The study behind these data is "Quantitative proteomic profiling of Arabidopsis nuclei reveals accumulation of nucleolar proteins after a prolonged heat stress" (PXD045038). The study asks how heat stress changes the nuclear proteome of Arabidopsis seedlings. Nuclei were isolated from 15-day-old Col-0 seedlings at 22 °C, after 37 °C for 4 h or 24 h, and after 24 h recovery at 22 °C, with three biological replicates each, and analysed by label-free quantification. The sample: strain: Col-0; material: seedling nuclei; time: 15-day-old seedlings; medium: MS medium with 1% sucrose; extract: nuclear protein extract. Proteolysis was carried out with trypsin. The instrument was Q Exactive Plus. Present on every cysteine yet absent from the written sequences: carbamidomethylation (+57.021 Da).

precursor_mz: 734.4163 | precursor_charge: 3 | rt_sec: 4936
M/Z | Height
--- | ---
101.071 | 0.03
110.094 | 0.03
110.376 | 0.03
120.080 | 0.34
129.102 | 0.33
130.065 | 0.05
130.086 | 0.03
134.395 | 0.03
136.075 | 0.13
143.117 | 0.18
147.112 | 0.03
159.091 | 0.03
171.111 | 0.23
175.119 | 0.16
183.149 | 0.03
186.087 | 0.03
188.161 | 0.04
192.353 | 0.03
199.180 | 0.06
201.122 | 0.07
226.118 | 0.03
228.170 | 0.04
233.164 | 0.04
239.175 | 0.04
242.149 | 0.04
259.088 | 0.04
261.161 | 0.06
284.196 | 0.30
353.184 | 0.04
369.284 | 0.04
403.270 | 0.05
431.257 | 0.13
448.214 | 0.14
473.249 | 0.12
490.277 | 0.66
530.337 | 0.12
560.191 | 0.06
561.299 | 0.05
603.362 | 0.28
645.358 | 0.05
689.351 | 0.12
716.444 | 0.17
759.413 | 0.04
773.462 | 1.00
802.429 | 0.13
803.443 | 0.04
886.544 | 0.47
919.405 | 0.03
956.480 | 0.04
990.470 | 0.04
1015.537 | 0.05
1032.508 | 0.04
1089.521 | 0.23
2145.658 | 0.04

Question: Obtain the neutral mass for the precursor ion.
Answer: Mass (neutral) 2200.227 Da, computed as (m/z − 1.00728) × 3.

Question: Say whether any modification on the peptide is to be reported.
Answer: No.

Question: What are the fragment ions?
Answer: y1 +R 175.119 | y4 +PFA 490.277 | y5 +L 603.362 | y6 +I 716.444 | y7 +G 773.462 | y8 +L 886.544 | b2 +AV 171.111 | b3 +I 284.196 | b4 +F 431.257 | b5 +V 530.337 | b6 +D 645.358 | b7 +N 759.413 | b11 1089.521 | y4-NH3 473.249 | b10-H2O 956.480 | a2 143.117 | a4 403.270 | internal IF-CO 233.164 | internal IF 261.161 | immonium F 120.080

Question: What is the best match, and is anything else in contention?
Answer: AVIFVDNSGADIILGILPFAR
ID confidence: almost certain, 99%

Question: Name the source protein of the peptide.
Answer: Damage-control phosphatase At2g17340 (At2g17340, Q949P3), residues 215 to 235; number of other genes with the same peptide: 11.

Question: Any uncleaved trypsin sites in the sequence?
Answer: No site was missed.

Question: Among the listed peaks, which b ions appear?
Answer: b2, b3, b4, b5, b6, b7 and b11.

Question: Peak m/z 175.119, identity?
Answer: At m/z 175.119: y1, corresponding to the last residue (R), charge 1+.